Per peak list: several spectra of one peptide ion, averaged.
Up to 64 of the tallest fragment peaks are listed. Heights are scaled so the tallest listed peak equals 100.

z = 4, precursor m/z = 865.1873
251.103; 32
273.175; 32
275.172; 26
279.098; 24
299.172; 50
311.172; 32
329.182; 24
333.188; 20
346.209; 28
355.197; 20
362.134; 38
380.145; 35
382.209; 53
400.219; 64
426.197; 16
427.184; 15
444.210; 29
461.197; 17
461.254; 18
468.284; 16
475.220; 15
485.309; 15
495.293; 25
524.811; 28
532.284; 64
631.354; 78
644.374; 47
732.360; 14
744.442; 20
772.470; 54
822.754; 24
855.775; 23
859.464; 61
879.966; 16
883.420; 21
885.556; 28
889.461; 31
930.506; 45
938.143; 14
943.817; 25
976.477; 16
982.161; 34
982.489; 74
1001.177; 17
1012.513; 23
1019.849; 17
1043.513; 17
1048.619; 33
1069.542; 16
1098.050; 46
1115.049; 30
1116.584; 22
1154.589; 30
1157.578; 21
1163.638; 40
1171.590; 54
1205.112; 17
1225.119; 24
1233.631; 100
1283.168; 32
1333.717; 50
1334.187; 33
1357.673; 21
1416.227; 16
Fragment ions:
mz,ion
275.17,y3 +GAK
346.21,y4 +A
644.37,y7 +NAL
772.47,y8 +K
885.56,y9 +L
1048.62,y10 +Y
524.81,y10^2+
1163.64,y11 +D
1012.51,y18^2+
1334.19,y25^2+
982.49,y27^3+ +DY
299.17,b3 +ALN
400.22,b4 +T
329.18,y4-NH3
1225.12,y23-H2O^2+
382.21,b4-H2O
495.29,b5-H2O
362.13,int DYT-H2O
380.15,int DYT
444.21,int NTLD
First choice: ALNTLDYTVGTLGN(deam)HEFNYGLDYLKNALAGAK 40% / ALNTLDYTVGTLGNHEFN(deam)YGLDYLKNALAGAK 35% / ALN(deam)TLDYTVGTLGNHEFNYGLDYLKNALAGAK 15%
Same sequence; the site is what is uncertain.
Protein: 2',3'-cyclic-nucleotide 2'-phosphodiesterase/3'-nucleotidase (cpdB, P08331)
Organism: Escherichia coli

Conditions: Sample organism: Escherichia coli. The peptide ions were fragmented by HCD.